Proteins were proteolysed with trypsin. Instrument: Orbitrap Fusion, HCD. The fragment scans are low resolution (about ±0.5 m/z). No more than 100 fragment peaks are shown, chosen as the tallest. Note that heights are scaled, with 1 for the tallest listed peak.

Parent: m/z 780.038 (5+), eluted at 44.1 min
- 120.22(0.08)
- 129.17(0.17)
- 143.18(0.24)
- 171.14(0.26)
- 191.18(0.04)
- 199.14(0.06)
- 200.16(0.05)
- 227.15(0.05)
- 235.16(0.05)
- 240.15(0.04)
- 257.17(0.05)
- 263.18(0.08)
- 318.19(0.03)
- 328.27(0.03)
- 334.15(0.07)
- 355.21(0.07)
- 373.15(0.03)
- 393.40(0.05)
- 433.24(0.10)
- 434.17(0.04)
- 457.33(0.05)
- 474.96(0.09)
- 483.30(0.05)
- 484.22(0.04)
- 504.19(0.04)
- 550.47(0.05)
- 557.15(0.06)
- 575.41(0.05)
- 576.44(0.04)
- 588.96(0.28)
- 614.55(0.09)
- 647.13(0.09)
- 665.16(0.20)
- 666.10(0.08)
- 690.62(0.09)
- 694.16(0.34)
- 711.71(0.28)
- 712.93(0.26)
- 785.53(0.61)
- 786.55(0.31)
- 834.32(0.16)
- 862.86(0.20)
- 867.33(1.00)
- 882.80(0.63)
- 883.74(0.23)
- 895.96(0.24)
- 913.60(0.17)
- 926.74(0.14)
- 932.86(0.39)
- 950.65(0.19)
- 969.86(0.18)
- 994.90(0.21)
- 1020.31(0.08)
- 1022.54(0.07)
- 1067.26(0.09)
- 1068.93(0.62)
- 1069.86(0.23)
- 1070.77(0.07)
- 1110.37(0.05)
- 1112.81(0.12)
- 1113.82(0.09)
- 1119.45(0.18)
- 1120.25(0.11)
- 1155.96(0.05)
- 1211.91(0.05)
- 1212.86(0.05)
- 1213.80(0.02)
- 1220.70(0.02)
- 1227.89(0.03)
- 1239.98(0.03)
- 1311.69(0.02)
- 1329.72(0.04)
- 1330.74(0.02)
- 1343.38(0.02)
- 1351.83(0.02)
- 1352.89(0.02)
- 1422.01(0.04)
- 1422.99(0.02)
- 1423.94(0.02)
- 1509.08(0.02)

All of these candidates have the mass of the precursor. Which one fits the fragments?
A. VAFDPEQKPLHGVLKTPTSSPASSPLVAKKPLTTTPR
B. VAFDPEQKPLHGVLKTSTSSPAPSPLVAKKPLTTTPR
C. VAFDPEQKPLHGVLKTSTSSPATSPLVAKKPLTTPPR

Which one? A, VAFDPEQKPLHGVLKTPTSSPASSPLVAKKPLTTTPR. Count of matched b and y ions: 31 for A, 25 for B and 10 for C.

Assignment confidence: 99%
Peak labels:
F immonium 120.22
a2 143.18
b2 171.14
b3 318.19
y3-H2O 355.21
y3 373.15
y7^2 393.40
b4 433.24
y5 575.41
y19^3 647.13
y13^2 711.71
y7 785.53
y7 M+1 786.55
y16^2 834.32
y17^2 882.80
b26^3 895.96
y8 913.60
y19^2 969.86
y29^3 994.90
y20^2 1020.31
b20^2 1067.26
y21^2 1068.93
y10 1112.81
y10 M+1 1113.82
y22^2 1119.45
y11 1211.91
y24^2 1239.98
b26^2 1343.38
y13 1422.01
y13 M+1 1422.99
y14 1509.08